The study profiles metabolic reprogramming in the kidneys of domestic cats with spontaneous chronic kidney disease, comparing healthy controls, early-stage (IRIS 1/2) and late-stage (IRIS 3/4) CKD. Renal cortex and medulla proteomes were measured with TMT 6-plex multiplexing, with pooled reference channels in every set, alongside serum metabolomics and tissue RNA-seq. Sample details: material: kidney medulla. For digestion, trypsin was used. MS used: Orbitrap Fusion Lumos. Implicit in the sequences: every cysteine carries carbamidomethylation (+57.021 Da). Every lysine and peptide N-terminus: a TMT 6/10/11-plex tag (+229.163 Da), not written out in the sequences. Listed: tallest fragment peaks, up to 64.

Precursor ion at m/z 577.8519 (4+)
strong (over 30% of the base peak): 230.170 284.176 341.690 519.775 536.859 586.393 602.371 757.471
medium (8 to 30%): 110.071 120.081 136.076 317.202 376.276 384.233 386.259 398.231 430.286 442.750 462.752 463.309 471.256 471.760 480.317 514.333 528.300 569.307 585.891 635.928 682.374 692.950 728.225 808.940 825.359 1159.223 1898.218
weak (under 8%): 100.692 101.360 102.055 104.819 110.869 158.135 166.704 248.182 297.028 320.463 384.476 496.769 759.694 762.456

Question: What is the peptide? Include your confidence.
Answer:
1. SIHDIENVVLKPEK (0.99)

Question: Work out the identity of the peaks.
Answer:
102.055 → immonium E
110.071 → immonium H
230.170 → intact tag
284.176 → b3++
317.202 → b1
341.690 → b4++
376.276 → y1
398.231 → b5++
430.286 → b2
462.752 → b6++
480.317 → y4++
519.775 → b7++
536.859 → y5++
569.307 → b8++
586.393 → y6++
602.371 → y3
635.928 → y7++
682.374 → b4
692.950 → y8++
757.471 → y9++

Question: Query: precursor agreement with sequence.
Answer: The calculated m/z equals 577.8515; accordingly, the error equals +0.6 ppm.

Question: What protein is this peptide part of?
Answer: Calcitonin gene-related peptide type 1 receptor (CALCRL, A0ABI7YR88), residues 447 to 460.

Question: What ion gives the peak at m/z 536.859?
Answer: m/z 536.859 is due to y5++, that is, the last 5 residues (LKPEK), charge 2+.